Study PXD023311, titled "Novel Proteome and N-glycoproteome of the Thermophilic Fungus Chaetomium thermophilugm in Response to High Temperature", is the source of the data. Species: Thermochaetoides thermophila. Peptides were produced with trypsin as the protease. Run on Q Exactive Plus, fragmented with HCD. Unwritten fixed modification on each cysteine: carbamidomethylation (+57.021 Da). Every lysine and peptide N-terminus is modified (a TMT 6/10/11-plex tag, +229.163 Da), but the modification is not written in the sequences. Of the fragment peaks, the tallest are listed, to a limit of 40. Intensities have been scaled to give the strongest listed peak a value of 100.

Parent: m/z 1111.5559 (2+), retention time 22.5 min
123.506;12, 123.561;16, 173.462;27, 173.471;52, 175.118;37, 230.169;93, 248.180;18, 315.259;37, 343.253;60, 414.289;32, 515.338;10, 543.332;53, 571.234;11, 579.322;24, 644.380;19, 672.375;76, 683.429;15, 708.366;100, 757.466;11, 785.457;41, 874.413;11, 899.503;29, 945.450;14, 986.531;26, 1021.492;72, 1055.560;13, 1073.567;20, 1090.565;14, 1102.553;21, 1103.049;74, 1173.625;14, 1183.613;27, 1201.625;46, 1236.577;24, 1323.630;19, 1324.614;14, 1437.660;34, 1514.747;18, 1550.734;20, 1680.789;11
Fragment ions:
- y1 +R, 175.118
- y4 +QLY, 579.322
- y5 +E, 708.366
- y8 +PTD, 1021.492
- y10 +SQ, 1236.577
- y12 +NS, 1437.660
- y13 +L, 1550.734
- b1 +L, 343.253
- b2 +A, 414.289
- b3 +E, 543.332
- b4 +E, 672.375
- b5 +L, 785.457
- b6 +N, 899.503
- b7 +S, 986.531
- b8 +S, 1073.567
- b9 +Q, 1201.625
- b12 +PTD, 1514.747
- b8-H2O, 1055.560
- b9-H2O, 1183.613
- a1, 315.259
- a3, 515.338
- a4, 644.380
- a5, 757.466
- a9, 1173.625
- parent-H2O^2+, 1102.553
- parent-NH3^2+, 1103.049
- internal PTDEQ, 571.234
- whole tag, 230.169
First choice: LAEELNSSQPTDEQLYR (almost certain, 99%)
Modified residues: only the fixed ones | Calculated monoisotopic mass: 2221.1065 Da | Precursor error: -4.2 ppm | Matched intensity: 82% | Backbone bonds with an ion: 12 of 16 | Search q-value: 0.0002 | Organism: Chaetomium thermophilum | Precursor neutral mass: 2221.097 Da